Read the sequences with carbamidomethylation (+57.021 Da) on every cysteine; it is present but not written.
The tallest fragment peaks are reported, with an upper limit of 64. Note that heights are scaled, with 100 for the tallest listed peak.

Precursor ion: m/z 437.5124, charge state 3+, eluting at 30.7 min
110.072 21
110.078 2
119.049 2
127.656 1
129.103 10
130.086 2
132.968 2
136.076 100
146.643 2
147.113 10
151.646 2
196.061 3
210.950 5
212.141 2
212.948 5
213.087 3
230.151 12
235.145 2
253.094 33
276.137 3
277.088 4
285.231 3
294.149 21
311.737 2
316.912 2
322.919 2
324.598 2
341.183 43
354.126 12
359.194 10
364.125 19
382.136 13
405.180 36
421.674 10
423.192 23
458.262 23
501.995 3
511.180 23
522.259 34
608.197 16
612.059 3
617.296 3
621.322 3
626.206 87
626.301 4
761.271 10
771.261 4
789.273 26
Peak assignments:
- 147.113: y1
- 294.149: y2
- 423.192: y3
- 522.259: y4
- 253.094: b2
- 382.136: b3
- 511.180: b4
- 626.206: b5
- 789.273: b6
- 129.103: y1-18
- 130.086: y1-17
- 230.151: y2-64
- 276.137: y2-18
- 359.194: y3-64
- 405.180: y3-18
- 458.262: y4-64
- 621.322: y5-64
- 364.125: b3-18
- 608.197: b5-18
- 771.261: b6-18
- 761.271: a6
- 277.088: int EM[+15.9949]
- 110.072: imm(H)
- 136.076: imm(Y)
Top candidate: HDEEDYVEM[+15.9949]K
Chance of being right: 0.99
Next best: none in contention
Elemental formula: C54H79N13O23S
Intensity explained: 82%
From protein: Sin3 histone deacetylase corepressor complex component SDS3 (SUDS3, Q9H7L9)
Protein's organism: Homo sapiens
Measured neutral mass: 1309.515 Da

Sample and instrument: The sample under study is from Homo sapiens. Peptides were generated by digestion with trypsin. The spectra were recorded with HCD fragmentation.